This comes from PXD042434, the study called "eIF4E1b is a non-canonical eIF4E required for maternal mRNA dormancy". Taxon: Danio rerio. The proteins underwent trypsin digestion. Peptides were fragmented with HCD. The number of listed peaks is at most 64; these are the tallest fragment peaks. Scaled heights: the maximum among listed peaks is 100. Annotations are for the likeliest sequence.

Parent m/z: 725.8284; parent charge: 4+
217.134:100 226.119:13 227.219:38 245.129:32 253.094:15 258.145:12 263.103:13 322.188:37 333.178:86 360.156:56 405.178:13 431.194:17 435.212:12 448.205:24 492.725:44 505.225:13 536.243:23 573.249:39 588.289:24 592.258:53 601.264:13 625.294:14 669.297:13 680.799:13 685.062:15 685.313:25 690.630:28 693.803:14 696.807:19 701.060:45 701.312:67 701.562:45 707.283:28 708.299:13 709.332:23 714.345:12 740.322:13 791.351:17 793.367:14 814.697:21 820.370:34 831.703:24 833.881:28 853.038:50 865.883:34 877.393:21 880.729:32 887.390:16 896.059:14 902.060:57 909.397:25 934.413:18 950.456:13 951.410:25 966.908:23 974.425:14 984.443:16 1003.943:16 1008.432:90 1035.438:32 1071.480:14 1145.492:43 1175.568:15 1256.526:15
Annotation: 217.134 is PF-CO internal, 245.129 is PF internal, 253.094 is HD internal, 258.145 is y2-H2O, 263.103 is FD internal, 333.178 is y3, 360.156 is PFD internal, 431.194 is PFDA internal, 448.205 is y4, 505.225 is y5, 573.249 is y11^2, 592.258 is y6, 625.294 is b12-H2O^2, 690.630 is y20^3, 701.060 is y27^4, 701.312 is y27^4+i, 701.562 is y27^4+2i, 707.283 is y7, 814.697 is y24^3, 820.370 is y8, 833.881 is y17-CH4SO^2, 853.038 is y25^3, 865.883 is y17^2, 877.393 is y18-CH4SO^2, 902.060 is y26^3, 909.397 is y18^2, 934.413 is y27^3, 951.410 is y9, 966.908 is y19^2, 1008.432 is y10, 1035.438 is y20^2, 1145.492 is y11, 1256.526 is y12-NH3
Likeliest peptide: VPFDASTLHDSPAM(ox)AAQHGMIDSGN(deam)GEK (0.90); else VPFDASTLHDSP(ox)AMAAQHGMIDSGN(deam)GEK (0.10)
Too few site-determining ions to place the modification firmly.
Modifications: oxidation on M14 and deamidation on N25
Theoretical neutral mass: 2899.2753 Da
Error: +3.2 ppm
Share of listed intensity explained: 67%
Cleavages seen: 17 of 27
Neutral mass: 2899.284 Da